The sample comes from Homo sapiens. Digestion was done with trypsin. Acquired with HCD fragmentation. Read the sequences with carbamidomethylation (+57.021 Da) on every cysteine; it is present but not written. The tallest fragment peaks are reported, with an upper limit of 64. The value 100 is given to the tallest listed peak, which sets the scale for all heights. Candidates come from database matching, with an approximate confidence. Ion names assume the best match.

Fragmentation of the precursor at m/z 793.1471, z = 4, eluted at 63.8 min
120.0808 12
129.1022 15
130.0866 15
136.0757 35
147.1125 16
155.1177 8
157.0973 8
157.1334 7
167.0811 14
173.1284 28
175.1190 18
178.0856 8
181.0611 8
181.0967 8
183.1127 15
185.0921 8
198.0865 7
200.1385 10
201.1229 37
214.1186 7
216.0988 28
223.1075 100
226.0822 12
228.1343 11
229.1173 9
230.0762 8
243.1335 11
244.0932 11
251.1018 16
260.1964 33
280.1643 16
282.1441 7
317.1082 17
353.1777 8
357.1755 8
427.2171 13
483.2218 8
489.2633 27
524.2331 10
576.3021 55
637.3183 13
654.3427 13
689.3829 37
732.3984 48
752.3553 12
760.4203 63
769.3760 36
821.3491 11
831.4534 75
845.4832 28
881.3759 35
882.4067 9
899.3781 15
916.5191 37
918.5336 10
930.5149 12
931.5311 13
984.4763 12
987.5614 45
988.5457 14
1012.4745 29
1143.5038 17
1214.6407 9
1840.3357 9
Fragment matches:
129.1022  y1-H2O
130.0866  y1-NH3
136.0757  imm Y
147.1125  y1
260.1964  y2
317.1082  internal-SND
357.1755  internal-LEN
427.2171  internal-PSLE
489.2633  y4
576.3021  y5
654.3427  internal-PSLENL
689.3829  y6
760.4203  y7
831.4534  y8
881.3759  b9-H2O
899.3781  b9
930.5149  y9
984.4763  a10
1012.4745  b10
1143.5038  b11
ID: RSYSSSSGSLMPSLENLDLSQVAAISNDLK (prob. 90%)
Molecular formula: C133H221N37O50S | Monoisotopic mass: 3168.5609 Da | Mass error: -0.5 ppm | Matched intensity: 42% | From protein: Neurofilament light polypeptide (NEFL, P07196) | Protein positions: 55-84 | Species: Homo sapiens | Measured neutral mass: 3168.559 Da | Stretches of unproven order: R1-S9, P12-Q21, N27-D28